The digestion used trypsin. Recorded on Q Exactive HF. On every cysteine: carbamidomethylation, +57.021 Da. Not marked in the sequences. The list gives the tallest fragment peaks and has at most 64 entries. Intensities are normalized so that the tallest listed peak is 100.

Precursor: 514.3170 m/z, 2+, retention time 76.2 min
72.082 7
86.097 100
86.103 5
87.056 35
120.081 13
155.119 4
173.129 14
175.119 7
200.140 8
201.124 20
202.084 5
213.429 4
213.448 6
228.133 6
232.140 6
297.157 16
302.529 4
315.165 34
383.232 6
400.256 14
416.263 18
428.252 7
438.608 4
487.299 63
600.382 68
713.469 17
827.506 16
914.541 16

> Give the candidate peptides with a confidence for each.
LSNLLAALGR
P(correct): 99%

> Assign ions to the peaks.
y1 at 175.119, y2 at 232.140, y4 at 416.263, y5 at 487.299, y6 at 600.382, y7 at 713.469, y8 at 827.506, y9 at 914.541, b2 at 201.124, b3 at 315.165, b4 at 428.252, b3-H2O at 297.157, a2 at 173.129, a4 at 400.256, internal NL-CO at 200.140, internal SN at 202.084, internal NL at 228.133, immonium L/I at 86.097, immonium N at 87.056

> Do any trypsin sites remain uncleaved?
No site was missed.

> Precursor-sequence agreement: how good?
The calculated m/z is 514.3166, so the error is +0.8 ppm.